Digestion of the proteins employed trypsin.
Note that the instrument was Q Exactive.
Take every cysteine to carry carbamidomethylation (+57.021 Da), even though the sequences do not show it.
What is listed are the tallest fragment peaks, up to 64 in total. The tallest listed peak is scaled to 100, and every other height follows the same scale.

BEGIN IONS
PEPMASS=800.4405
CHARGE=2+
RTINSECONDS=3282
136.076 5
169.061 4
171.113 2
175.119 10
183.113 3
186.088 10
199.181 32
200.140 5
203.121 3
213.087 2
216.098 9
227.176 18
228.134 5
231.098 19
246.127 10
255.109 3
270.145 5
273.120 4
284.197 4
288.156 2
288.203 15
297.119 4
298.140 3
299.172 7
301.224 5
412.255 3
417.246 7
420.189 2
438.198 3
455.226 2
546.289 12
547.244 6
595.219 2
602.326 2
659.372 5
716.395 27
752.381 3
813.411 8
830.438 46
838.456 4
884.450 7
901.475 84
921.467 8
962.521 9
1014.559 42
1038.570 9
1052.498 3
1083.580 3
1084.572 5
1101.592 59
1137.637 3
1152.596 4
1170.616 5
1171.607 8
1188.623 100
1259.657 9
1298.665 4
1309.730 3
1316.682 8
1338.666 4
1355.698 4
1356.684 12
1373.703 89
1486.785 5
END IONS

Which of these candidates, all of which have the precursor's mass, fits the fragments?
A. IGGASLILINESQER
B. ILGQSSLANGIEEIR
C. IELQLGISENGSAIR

B, peptide ILGQSSLANGIEEIR. The number of matched b and y ions is 6 for A, 17 for B and 3 for C.

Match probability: 99%
Identified fragments: {"y(1)+": 175.119, "y(2)+": 288.203, "y(3)+": 417.246, "y(4)+": 546.289, "y(5)+": 659.372, "y(6)+": 716.395, "y(7)+": 830.438, "y(8)+": 901.475, "y(9)+": 1014.559, "y(10)+": 1101.592, "y(11)+": 1188.623, "y(12)+": 1316.682, "y(13)+": 1373.703, "y(14)+": 1486.785, "b(2)+": 227.176, "b(3)+": 284.197, "b(4)+": 412.255, "y(7)-NH3+": 813.411, "y(8)-NH3+": 884.450, "y(10)-H2O+": 1083.580, "y(10)-NH3+": 1084.572, "y(11)-H2O+": 1170.616, "y(11)-NH3+": 1171.607, "y(12)-H2O+": 1298.665, "y(13)-H2O+": 1355.698, "y(13)-NH3+": 1356.684, "a(2)+": 199.181, "internal-LG": 171.113, "internal-GQ": 186.088, "internal-GQS-H2O": 255.109, "internal-SSL-H2O": 270.145, "internal-GQS": 273.120, "internal-SSL": 288.156, "internal-LGQ": 299.172}
Likely co-fragmented peptide: SQVFSTAADGQTAVSIHVLQGER/3 at m/z 801.08, with b(2)+ 216.098, y(5)+ 602.326, y(7)+ 838.456, y(9)+ 1038.570, y(10)+ 1137.637, y(12)+ 1309.730